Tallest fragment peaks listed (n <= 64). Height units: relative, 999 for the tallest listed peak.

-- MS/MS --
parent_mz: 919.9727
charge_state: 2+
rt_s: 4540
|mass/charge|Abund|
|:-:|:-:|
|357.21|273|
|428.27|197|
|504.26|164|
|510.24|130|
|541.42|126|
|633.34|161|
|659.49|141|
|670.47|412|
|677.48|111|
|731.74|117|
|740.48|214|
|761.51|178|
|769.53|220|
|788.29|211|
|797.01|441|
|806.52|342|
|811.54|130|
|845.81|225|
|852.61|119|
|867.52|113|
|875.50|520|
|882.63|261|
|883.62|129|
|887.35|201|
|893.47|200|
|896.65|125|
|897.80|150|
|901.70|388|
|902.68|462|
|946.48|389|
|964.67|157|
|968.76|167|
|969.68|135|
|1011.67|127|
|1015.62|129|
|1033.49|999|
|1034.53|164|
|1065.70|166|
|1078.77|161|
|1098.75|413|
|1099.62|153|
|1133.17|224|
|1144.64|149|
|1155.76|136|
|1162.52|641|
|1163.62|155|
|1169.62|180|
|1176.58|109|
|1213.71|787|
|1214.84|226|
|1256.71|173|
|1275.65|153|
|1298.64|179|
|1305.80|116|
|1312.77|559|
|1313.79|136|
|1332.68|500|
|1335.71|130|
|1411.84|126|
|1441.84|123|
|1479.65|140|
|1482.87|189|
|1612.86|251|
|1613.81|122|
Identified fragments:
- y4, 504.26
- y5, 633.34
- y6, 761.51
- y7, 875.50
- y8, 946.48
- y9, 1033.49
- y10, 1162.52
- y11, 1275.65
- y12, 1332.68
- y13, 1479.65
- y13++, 740.48
- y14++, 797.01
- b6, 677.48
- b7, 806.52
- b8, 893.47
- b9, 964.67
- b12, 1335.71
- b6-H2O, 659.49
- y9 13C, 1034.53
- y10 13C, 1163.62
Best match: FVLFGLESANQETLDR
Match confidence: probable
Runners-up: none
Calculated mass: 1837.9210 Da; Share of listed intensity explained: 39%; Bond coverage: 11 of 15; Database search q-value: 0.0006; Taxon: Butyrivibrio fibrisolvens; Precursor neutral mass: 1837.931 Da

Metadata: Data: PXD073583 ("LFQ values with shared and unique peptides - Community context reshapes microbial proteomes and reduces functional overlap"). Cell pellets sonicated, proteins separated by SDS-PAGE with in-gel digestion, or S-Trap plus basic pH reversed-phase fractionation for pairwise pellets; supernatants enriched with StrataClean beads then gel. C18 nanoLC, CID data-dependent MS/MS on LTQ Orbitrap, Velos Pro or Elite. The sample: medium: YCFA medium. Digestion protease: trypsin. Peptides were fragmented with CID. Fragment m/z values are accurate only to about 0.5.